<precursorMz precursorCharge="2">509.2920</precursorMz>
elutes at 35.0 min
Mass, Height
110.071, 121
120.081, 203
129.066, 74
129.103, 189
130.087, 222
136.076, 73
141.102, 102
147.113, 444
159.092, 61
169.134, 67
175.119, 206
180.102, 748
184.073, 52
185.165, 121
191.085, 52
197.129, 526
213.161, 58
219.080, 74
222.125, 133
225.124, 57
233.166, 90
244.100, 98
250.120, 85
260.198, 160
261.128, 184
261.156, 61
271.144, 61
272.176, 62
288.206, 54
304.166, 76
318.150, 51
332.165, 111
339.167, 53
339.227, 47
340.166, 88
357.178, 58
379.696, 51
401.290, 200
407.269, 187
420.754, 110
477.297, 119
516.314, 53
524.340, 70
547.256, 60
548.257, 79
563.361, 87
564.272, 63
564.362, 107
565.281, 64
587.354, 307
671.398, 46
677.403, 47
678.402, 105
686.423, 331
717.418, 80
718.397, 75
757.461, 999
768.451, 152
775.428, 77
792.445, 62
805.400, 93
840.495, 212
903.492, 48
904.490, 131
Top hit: IM(ox)AVADLLR
How sure: 99%
Modifications: oxidation on M2
Molecular formula: C44H80N12O13S
Calculated monoisotopic mass: 1016.5689 Da
Mass error: +0.6 ppm
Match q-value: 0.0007
Organism: Drosophila melanogaster
Stretches of unproven order: none
Explained peaks:
y7 757.461
b2-CH4SO 197.129
y6 686.423
y5 587.354
y8-CH4SO 840.495
y1 175.119
y3 401.290
b2 261.128
y8 904.490
precursor-CH4SO++ 477.297
b3 332.165
a3 304.166
int(AVAD) 357.178
y2 288.206
y4 516.314
int(M(ox)AV) 318.150

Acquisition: The sample comes from Drosophila melanogaster. Peptides were generated by digestion with trypsin.